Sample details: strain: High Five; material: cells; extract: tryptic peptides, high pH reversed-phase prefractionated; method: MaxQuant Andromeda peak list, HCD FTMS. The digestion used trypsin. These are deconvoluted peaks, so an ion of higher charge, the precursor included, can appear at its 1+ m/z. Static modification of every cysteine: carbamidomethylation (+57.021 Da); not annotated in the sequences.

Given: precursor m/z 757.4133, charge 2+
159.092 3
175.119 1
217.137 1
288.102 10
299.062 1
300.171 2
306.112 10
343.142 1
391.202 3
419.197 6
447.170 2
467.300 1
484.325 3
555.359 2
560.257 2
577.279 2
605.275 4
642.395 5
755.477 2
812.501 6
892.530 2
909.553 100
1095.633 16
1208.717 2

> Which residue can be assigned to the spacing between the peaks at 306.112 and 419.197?
The observed gap, 113.085, agrees with the residue mass of leucine or isoleucine (L/I), 113.084.

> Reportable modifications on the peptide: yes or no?
No, there is none to report.

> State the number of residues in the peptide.
It contains 14 residues.

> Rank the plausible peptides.
SSMLWPGLSAPVIR (prob. 0.99)

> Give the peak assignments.
909.553: y9+
1095.633: y10+
306.112: b3+
288.102: b3-H2O+
812.501: y8+
419.197: b4+
642.395: y6+
605.275: b5+
159.092: W immonium
484.325: y4+
391.202: a4+
892.530: y9-NH3+
1208.717: y11+
755.477: y7+
577.279: a5+
555.359: y5+
300.171: int. LW
467.300: y4-NH3+
175.119: y1+